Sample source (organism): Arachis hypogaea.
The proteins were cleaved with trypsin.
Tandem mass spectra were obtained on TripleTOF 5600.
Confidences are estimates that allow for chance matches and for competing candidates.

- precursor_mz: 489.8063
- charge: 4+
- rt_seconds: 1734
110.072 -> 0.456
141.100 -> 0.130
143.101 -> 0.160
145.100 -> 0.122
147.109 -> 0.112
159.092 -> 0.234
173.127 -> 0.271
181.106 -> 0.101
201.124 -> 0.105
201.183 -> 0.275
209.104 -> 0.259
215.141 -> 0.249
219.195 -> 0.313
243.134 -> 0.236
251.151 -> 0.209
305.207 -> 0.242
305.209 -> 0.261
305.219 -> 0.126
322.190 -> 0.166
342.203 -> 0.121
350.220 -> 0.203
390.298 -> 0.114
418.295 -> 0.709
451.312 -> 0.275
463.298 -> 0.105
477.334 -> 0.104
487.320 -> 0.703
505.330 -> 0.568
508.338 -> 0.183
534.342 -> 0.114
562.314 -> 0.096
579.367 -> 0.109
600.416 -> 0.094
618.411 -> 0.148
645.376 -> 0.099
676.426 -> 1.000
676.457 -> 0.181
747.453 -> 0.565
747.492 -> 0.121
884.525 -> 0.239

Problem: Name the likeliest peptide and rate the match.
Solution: (itraq8)-LSIEIVIHAPAGK(itraq8)
Reliability: 98%

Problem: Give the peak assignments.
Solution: imm(H) at 110.072, int(SI-28) at 173.127, int(HA-28) at 181.106, int(SI) at 201.124, int(HA) at 209.104, int(IE-28) at 215.141, int(IE) at 243.134, int(IH) at 251.151, int(EIV) at 342.203, int(VIH) at 350.220, a1 at 390.298, b1 at 418.295, y1 at 451.312, int(IVIH) at 463.298, a2 at 477.334, b2-18 at 487.320, b2 at 505.330, y2 at 508.338, y3 at 579.367, b3 at 618.411, y4 at 676.426, b4 at 747.453, y6 at 884.525